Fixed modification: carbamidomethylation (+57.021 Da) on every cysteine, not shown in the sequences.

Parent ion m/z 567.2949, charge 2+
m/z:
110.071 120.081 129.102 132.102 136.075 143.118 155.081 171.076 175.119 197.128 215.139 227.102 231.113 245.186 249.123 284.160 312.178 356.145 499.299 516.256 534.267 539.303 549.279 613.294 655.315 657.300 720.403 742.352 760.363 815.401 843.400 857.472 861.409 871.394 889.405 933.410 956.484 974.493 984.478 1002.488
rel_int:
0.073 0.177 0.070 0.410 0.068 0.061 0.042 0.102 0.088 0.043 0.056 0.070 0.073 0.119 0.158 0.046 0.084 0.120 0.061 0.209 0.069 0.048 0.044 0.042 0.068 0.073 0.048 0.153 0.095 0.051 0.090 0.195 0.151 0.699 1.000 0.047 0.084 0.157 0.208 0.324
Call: EFTRPEEII
How sure: 99%
Alternatives: n/a
Modified residues: none
Elemental formula: C51H80N12O17
Theoretical neutral mass: 1132.5764 Da
Mass error: -1.1 ppm
Matched intensity: 75%
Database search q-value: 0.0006
From protein: Fibulin-1 (FBLN1, P23142)
Residues: 608-616
Species: Homo sapiens
Precursor neutral mass: 1132.575 Da
Cleavage: one end was not made by the enzyme
Annotated peaks:
| m/z | ion |
|---|---|
| 889.41 | b7 |
| 871.39 | b7-H2O |
| 132.10 | y1 |
| 1002.49 | b8 |
| 516.26 | b4-H2O |
| 984.48 | b8-H2O |
| 857.47 | y7 |
| 120.08 | F immonium |
| 249.12 | a2 |
| 974.49 | a8 |
| 742.35 | b6-H2O |
| 861.41 | a7 |
| 356.15 | int PEE |
| 245.19 | y2 |
| 760.36 | b6 |
| 227.10 | int PE |
| 534.27 | b4 |

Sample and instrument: Species sampled: Homo sapiens. Digested with trypsin. The peptide ions were fragmented by HCD; the mass spectrometer was Orbitrap Fusion Lumos.